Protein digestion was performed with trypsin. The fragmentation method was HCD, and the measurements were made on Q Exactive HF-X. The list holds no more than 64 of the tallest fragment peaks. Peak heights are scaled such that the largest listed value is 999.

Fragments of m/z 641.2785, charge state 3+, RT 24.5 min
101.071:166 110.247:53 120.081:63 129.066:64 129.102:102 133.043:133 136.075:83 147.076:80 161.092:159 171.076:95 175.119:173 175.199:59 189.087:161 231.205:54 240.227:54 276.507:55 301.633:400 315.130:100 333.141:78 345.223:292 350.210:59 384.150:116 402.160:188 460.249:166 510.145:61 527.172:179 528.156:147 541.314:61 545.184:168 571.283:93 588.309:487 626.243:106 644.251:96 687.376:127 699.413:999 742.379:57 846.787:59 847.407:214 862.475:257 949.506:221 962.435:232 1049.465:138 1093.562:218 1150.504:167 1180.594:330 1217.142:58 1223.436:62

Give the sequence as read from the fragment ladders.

The precursor m/z of 641.2785 at charge 3+ translates to a neutral mass of 1920.814 Da.

y ladder from the C-terminus, baseline water + proton = 19.018:
y1 175.119: +156.101 = R
y3 345.223: +170.104 = possibly A + V, or G + L/I (order not shown)
y4 460.249: +115.026 = D
y5 588.309: +128.060 = Q
y6 687.376: +99.067 = V
y7 847.407: +160.031 = C(+57.02)
y8 962.435: +115.028 = D
y9 1049.465: +87.030 = S
y10 1150.504: +101.039 = T
Remainder from the last y ion to MH+: 771.32 = residues left unassigned

Reading from the N-terminal end, the b series starts at a proton (1.007):
b 315.130: +314.123 = possibly Q + W (order not shown)
b 545.184: +230.054 = possibly D + D
b 644.251: +99.067 = V

Joining the ladders at b 644.251 and y 1150.504: 128.07 = Q

These singly charged ions give only part of the sequence: <gap 314.123><gap 230.054>VQTSDC[Carbamidomethyl]VQD<gap 170.104>R.

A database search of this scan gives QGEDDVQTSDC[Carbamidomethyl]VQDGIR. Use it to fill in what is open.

314.123 = QGE (calculated 314.123)
230.054 = DD (calculated 230.054)
170.104 = GI (calculated 170.106)
Calculated mass 1920.812 Da; observed 1920.814 Da.

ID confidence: secure, 99%
Fragment matches:
y5	588.31
y3	345.22
y8	962.44
y7	847.41
b5-H2O	527.17
y1	175.12
b5	545.18
y10	1150.50
a1	101.07
y4	460.25
internal TS	189.09
internal TS-CO	161.09
b5-NH3	528.16
y9	1049.47
imm C(cam)	133.04
y6	687.38
b6-H2O	626.24
b3	315.13
b6	644.25
internal TS-H2O	171.08
y5-NH3	571.28